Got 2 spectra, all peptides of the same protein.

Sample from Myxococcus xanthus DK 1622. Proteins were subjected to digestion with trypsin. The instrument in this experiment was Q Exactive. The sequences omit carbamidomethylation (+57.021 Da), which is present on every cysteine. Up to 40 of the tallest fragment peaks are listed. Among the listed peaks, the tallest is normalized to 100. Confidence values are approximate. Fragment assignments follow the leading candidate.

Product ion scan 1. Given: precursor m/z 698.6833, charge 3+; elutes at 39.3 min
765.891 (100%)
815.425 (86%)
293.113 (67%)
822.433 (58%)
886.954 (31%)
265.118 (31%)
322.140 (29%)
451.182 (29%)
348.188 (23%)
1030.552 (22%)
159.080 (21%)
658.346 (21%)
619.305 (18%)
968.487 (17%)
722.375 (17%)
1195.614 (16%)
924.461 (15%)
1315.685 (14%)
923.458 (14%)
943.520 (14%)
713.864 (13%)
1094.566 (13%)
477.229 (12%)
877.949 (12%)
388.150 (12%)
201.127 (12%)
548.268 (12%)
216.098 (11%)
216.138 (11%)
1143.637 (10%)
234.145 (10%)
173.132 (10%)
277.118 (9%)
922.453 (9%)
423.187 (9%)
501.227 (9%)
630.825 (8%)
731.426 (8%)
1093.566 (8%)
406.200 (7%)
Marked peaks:
- 216.098: int SQ
- 234.145: y2
- 265.118: int YE-CO
- 293.113: int YE
- 322.140: b3
- 348.188: y4
- 406.200: int YEI
- 423.187: a4
- 451.182: b4
- 477.229: y5
- 548.268: y6
- 619.305: y7
- 658.346: y14(2+)
- 713.864: y15-NH3(2+)
- 722.375: y15(2+)
- 765.891: y16(2+)
- 815.425: y9
- 822.433: y17(2+)
- 877.949: y18-H2O(2+)
- 886.954: y18(2+)
- 943.520: y10
- 968.487: y19(2+)
- 1030.552: y11
- 1143.637: y12
- 1315.685: y14
Peptide call: SAYEISQGDLSKPVAAEGGSK
Match probability: 99%

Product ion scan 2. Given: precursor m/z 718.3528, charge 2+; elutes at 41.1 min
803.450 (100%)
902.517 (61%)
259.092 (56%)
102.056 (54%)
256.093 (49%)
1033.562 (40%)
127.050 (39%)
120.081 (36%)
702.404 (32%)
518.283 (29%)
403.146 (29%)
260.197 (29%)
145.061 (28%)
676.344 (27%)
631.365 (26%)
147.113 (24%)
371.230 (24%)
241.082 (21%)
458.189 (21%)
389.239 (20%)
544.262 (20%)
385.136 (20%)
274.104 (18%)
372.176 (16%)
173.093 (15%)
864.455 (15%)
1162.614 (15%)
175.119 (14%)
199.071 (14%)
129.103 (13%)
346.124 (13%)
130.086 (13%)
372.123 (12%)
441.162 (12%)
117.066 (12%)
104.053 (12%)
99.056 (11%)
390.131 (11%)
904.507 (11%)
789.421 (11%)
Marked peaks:
- 102.056: E immonium
- 104.053: M immonium
- 117.066: a2
- 127.050: b2-H2O
- 129.103: y1-H2O
- 130.086: y1-NH3
- 145.061: b2
- 147.113: y1
- 173.093: int TA
- 241.082: int EE-H2O
- 256.093: b3-H2O
- 259.092: int EE
- 260.197: y2
- 274.104: b3
- 346.124: int SEE
- 371.230: y3-H2O
- 372.123: int EEM-H2O
- 372.176: int IEE
- 385.136: b4-H2O
- 389.239: y3
- 390.131: int EEM
- 403.146: b4
- 518.283: y4
- 631.365: y5
- 702.404: y6
- 803.450: y7
- 902.517: y8
- 1033.562: y9
- 1162.614: y10
Peptide call: GSEEMVTAIEEIK
Match probability: 99%

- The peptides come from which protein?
  Methyl-accepting chemotaxis protein DifA (difA, Q1CXR0).

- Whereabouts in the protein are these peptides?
  SAYEISQGDLSKPVAAEGGSK (63-83), GSEEMVTAIEEIK (349-361).

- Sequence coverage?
  In residues: 34 of 413, or 8%.